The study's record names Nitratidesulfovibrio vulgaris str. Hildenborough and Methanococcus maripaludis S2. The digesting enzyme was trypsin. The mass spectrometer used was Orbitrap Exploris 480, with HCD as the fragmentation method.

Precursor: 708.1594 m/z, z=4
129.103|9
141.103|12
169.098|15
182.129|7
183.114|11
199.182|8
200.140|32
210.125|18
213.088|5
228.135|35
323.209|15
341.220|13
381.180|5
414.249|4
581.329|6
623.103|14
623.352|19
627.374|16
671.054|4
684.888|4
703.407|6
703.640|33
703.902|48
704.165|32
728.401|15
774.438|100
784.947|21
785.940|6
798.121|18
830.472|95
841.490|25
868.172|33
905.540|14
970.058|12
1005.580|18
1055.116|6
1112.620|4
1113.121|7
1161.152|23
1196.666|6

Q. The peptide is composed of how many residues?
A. Residues: 26.

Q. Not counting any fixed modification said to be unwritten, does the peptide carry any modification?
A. No modification to report.

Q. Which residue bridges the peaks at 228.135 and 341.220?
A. The gap equals 113.085 and corresponds to leucine or isoleucine (L/I), which has a residue mass of 113.084.

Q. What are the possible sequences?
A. QVIPAPDVAEKLLSDTLREVIQPAAR, probability 99%

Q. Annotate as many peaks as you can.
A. y(21)+++ 774.438 | y(23)+++ 830.472 | precursor-NH3++++ 703.902 | b(2) 228.135 | y(24)+++ 868.172 | a(2) 200.140 | y(15)++ 841.490 | y(21)++ 1161.152 | y(14)++ 784.947 | y(23)++++ M+1 623.352 | y(22)+++ 798.121 | y(18)++ 1005.580 | b(2)-H2O 210.125 | y(11)++ 627.374 | y(13)++ 728.401 | internal PA 169.098 | b(3)-H2O 323.209 | y(23)++++ 623.103 | y(16)++ 905.540 | b(3) 341.220 | y(17)++ 970.058 | internal PA-CO 141.103 | y(20)++ M+1 1113.121 | y(22)++ 1196.666 | y(19)++ 1055.116 | internal PD 213.088 | internal PAPD 381.180 | y(20)++ 1112.620 | y(12)++ 684.888 | y(4) 414.249